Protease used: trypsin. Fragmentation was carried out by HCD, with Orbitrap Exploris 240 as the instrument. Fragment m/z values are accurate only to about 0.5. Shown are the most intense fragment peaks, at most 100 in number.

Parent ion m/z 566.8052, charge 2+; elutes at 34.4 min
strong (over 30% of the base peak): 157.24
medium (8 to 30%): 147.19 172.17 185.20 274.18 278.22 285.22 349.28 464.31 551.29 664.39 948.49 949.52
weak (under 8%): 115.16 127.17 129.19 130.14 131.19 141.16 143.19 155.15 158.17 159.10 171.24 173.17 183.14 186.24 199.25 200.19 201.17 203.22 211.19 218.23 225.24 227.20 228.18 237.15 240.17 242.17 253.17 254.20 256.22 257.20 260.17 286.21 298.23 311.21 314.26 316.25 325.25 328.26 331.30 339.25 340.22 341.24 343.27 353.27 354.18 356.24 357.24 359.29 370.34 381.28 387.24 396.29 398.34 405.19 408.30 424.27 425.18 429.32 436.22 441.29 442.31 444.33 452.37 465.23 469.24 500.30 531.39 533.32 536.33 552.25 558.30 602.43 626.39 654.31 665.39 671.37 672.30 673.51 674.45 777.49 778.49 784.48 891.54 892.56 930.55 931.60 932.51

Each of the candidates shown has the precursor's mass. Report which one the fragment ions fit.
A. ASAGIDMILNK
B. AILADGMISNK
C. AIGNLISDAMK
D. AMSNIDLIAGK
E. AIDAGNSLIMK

Answer: C

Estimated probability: 99%
Identified fragments: y1-18 (129.19) | y1 (147.19) | a2 (157.24) | b2 (185.20) | b3 (242.17) | y2 (278.22) | y3-18 (331.30) | b4-17 (339.25) | y3 (349.28) | b4 (356.24) | b4 iso1 (357.24) | b5-17 (452.37) | y4 (464.31) | y4 iso1 (465.23) | b5 (469.24) | y10^2+ (531.39) | y5 (551.29) | y5 iso1 (552.25) | y6 (664.39) | y6 iso1 (665.39) | y7 (777.49) | y7 iso1 (778.49) | y8 (891.54) | y8 iso1 (892.56) | y9-17 (931.60) | y9-17 iso1 (932.51) | y9 (948.49) | y9 iso1 (949.52)